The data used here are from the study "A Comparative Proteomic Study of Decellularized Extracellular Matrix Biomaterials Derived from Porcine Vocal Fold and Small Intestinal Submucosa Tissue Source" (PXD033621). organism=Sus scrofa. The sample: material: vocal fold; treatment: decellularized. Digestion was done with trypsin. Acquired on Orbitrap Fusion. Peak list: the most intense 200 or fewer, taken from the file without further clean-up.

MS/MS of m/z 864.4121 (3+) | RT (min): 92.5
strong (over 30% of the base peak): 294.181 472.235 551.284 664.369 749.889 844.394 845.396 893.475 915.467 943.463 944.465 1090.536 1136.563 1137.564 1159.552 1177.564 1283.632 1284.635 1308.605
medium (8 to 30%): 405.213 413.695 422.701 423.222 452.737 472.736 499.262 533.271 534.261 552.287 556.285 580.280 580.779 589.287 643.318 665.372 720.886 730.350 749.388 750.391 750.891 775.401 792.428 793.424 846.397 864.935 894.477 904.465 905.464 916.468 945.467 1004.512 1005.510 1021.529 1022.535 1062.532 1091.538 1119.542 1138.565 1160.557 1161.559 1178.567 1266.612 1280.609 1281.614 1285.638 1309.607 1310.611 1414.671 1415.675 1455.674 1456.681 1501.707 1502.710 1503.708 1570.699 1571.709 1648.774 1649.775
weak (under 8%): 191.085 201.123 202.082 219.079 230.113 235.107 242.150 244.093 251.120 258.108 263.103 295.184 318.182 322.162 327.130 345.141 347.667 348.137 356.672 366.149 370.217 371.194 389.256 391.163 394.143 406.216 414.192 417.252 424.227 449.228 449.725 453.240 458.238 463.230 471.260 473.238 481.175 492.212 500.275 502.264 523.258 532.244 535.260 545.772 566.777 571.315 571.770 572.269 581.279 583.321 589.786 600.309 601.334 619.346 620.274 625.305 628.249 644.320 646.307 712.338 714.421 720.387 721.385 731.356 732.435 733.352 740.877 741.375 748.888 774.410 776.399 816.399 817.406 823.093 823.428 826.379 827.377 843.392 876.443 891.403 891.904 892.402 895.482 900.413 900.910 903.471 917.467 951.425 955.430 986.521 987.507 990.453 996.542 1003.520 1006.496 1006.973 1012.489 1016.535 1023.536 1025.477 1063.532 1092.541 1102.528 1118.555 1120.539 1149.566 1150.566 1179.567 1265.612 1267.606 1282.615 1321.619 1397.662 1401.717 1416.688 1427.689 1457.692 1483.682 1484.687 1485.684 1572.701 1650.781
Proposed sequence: RAAAEGSSNVFSMFDQTQIQEFK (confidence 0.99)
Chemical formula: C112H171N31O38S; Theoretical neutral mass: 2590.2122 Da; Share of listed intensity explained: 82%; Bond coverage: 18 of 22; Order not shown by the fragments: R1-A4, F22-K23
Peaks accounted for: 294.181 [y2]; 423.222 [y3]; 551.284 [y4]; 664.369 [y5]; 792.428 [y6]; 893.475 [y7]; 1021.529 [y8]; 1136.563 [y9]; 1283.632 [y10]; 1414.671 [y11]; 1501.707 [y12]; 1648.774 [y13]; 370.217 [b4]; 499.262 [b5]; 556.285 [b6]; 643.318 [b7]; 322.162 [b7^2]; 730.350 [b8]; 844.394 [b9]; 422.701 [b9^2]; 943.463 [b10]; 472.235 [b10^2]; 1090.536 [b11]; 545.772 [b11^2]; 1177.564 [b12]; 589.287 [b12^2]; 1308.605 [b13]; 1455.674 [b14]; 1570.699 [b15]; 900.413 [b17^2]; 405.213 [y3-H2O]; 533.271 [y4-H2O]; 534.261 [y4-NH3]; 774.410 [y6-H2O]; 775.401 [y6-NH3]; 876.443 [y7-NH3]; 1003.520 [y8-H2O]; 1004.512 [y8-NH3]; 502.264 [y8-H2O^2]; 1118.555 [y9-H2O]; 1119.542 [y9-NH3]; 1265.612 [y10-H2O]; 1266.612 [y10-NH3]; 1483.682 [y12-H2O]; 1484.687 [y12-NH3]; 625.305 [b7-H2O]; 712.338 [b8-H2O]; 356.672 [b8-H2O^2]; 826.379 [b9-H2O]; 413.695 [b9-H2O^2]; 463.230 [b10-H2O^2]; 1159.552 [b12-H2O]; 580.280 [b12-H2O^2]; 891.403 [b17-H2O^2]; 955.430 [b18-H2O^2]; 816.399 [a9]; 915.467 [a10]; 1062.532 [a11]; 1149.566 [a12]; 1280.609 [a13]; 191.085 [internal SM-CO]; 202.082 [internal SN]; 219.079 [internal SM]; 230.113 [internal QT]; 235.107 [internal FS]; 242.150 [internal QI]; 244.093 [internal DQ]; 258.108 [internal QE]; 263.103 [internal FD]; 327.130 [internal DQT-H2O]; 345.141 [internal DQT]; 348.137 [internal FSM-H2O]; 366.149 [internal FSM]; 371.194 [internal IQE]; 391.163 [internal FDQ]; 394.143 [internal MFD]; 471.260 [internal QTQI]; 481.175 [internal SMFD]; 492.212 [internal FDQT]; 295.184 [y2 isotope]; 406.216 [y3-H2O isotope]; 424.227 [y3 isotope]; 472.736 [b10^2 isotope]; 473.238 [b10^2 2nd isotope]; 535.260 [y4-NH3 isotope]; 552.287 [y4 isotope]; 580.779 [b12-H2O^2 isotope]; 581.279 [b12-H2O^2 2nd isotope]; 589.786 [b12^2 isotope]; 644.320 [b7 isotope]; 665.372 [y5 isotope]; 731.356 [b8 isotope]; 776.399 [y6-NH3 isotope]; 817.406 [a9 isotope]; 845.396 [b9 isotope]; 846.397 [b9 2nd isotope]; 891.904 [b17-H2O^2 isotope]; 892.402 [b17-H2O^2 2nd isotope]; 894.477 [y7 isotope]; 895.482 [y7 2nd isotope]; 900.910 [b17^2 isotope]; 916.468 [a10 isotope]; 917.467 [a10 2nd isotope]; 944.465 [b10 isotope]; 945.467 [b10 2nd isotope]; 1005.510 [y8-NH3 isotope]; 1022.535 [y8 isotope]; 1023.536 [y8 2nd isotope]; 1063.532 [a11 isotope]; 1091.538 [b11 isotope]; 1092.541 [b11 2nd isotope]; 1120.539 [y9-NH3 isotope]; 1137.564 [y9 isotope]; 1138.565 [y9 2nd isotope]; 1150.566 [a12 isotope]; 1160.557 [b12-H2O isotope]; 1161.559 [b12-H2O 2nd isotope]; 1178.567 [b12 isotope]; 1179.567 [b12 2nd isotope]; 1267.606 [y10-NH3 isotope]; 1281.614 [a13 isotope]; 1282.615 [a13 2nd isotope]; 1284.635 [y10 isotope]; 1285.638 [y10 2nd isotope]; 1309.607 [b13 isotope]; 1310.611 [b13 2nd isotope]; 1415.675 [y11 isotope]; 1416.688 [y11 2nd isotope]; 1456.681 [b14 isotope]; 1457.692 [b14 2nd isotope]; 1485.684 [y12-NH3 isotope]; 1502.710 [y12 isotope]; 1503.708 [y12 2nd isotope]; 1571.709 [b15 isotope]; 1572.701 [b15 2nd isotope]; 1649.775 [y13 isotope]; 1650.781 [y13 2nd isotope]